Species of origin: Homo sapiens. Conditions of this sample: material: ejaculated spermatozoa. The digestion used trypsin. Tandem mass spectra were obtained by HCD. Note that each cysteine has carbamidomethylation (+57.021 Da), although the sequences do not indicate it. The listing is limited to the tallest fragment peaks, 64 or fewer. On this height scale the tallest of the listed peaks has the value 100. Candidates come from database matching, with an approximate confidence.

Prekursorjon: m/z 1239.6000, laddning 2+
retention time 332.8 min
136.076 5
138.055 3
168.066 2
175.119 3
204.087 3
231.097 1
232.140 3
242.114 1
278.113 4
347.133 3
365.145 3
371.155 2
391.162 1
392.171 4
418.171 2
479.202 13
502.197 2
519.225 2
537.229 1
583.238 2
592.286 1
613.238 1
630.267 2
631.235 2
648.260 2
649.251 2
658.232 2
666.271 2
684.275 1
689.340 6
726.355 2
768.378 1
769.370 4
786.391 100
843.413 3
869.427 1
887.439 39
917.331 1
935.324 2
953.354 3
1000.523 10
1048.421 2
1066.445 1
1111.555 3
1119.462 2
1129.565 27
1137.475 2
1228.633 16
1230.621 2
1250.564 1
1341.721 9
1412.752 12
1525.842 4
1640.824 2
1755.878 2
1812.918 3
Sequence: YNSATEGN[+0.9840]DIALVEITPPISCGR
Estimated confidence: 0.99
Not ruled out: none
Modified residues: deamidation on N8; Calculated mass: 2477.1744 Da; Precursor error: +4.4 ppm; Intensity explained: 88%; Bond coverage: 19 of 22; From protein: Acrosin (ACR, P10323); Taxon: Homo sapiens; Observed mass: 2477.185 Da; Order not fixed by the main ion series: Y1-N2, A4-T5, N8-D9
Peak identities: y1 at 175.12; y2 at 232.14; y3 at 392.17; y4 at 479.20; y5 at 592.29; y6 at 689.34; y7 at 786.39; y8 at 887.44; y9 at 1000.52; y10 at 1129.57; y11 at 1228.63; y12 at 1341.72; y13 at 1412.75; y14 at 1525.84; y16 at 1755.88; y17 at 1812.92; b2 at 278.11; b3 at 365.15; b5 at 537.23; b6 at 666.27; b9 at 953.35; b11 at 1137.48; y7-H2O at 768.38; y7-NH3 at 769.37; y8-H2O at 869.43; y10-H2O at 1111.56; b3-H2O at 347.13; b4-H2O at 418.17; b6-H2O at 648.26; b6-NH3 at 649.25; b10-H2O at 1048.42; b11-H2O at 1119.46; TE internal at 231.10; imm. Y at 136.08